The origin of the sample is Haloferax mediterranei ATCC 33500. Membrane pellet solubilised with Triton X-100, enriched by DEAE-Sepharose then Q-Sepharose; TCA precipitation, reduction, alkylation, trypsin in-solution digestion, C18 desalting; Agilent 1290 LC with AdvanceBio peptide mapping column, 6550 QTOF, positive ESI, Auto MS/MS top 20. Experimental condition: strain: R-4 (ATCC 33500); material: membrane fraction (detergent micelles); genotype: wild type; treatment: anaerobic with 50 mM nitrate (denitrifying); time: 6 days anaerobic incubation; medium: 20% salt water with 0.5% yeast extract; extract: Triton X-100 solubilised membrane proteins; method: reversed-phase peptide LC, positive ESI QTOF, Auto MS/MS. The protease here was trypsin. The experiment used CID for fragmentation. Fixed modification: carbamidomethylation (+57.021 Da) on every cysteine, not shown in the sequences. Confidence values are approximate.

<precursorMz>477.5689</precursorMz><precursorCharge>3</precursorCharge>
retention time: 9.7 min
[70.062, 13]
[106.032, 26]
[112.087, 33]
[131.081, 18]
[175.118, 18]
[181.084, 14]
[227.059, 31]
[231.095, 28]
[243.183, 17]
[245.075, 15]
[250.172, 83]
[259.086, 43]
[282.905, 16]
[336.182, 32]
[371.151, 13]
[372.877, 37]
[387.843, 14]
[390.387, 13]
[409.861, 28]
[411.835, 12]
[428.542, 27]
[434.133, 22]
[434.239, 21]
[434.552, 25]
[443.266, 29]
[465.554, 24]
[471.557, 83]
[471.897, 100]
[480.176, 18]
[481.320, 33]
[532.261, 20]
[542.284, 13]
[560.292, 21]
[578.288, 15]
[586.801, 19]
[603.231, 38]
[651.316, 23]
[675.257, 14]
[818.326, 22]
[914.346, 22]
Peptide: EEASEDRDPVKR
Conf.: 0.90
Mods: none
Molecular formula: C57H95N19O24
Monoisotopic mass: 1429.6797 Da
Precursor error: +3.6 ppm
Explained intensity: 47%
Bonds covered: 4 of 11
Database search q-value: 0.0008
Protein's organism: Haloferax mediterranei
Observed mass: 1429.685 Da
Assigned peaks:
  471.897 prec-NH3 3+
  471.557 prec-H2O 3+
  250.172 y4 2+
  112.087 immonium R-NH3
  231.095 a2
  434.552 y11 3+
  651.316 y11 2+
  914.346 b8-H2O
  434.239 y7-H2O 2+
  586.801 y10 2+
  175.118 y1
  578.288 y10-NH3 2+
  245.075 int. ED
  542.284 y9-H2O 2+
  70.062 immonium P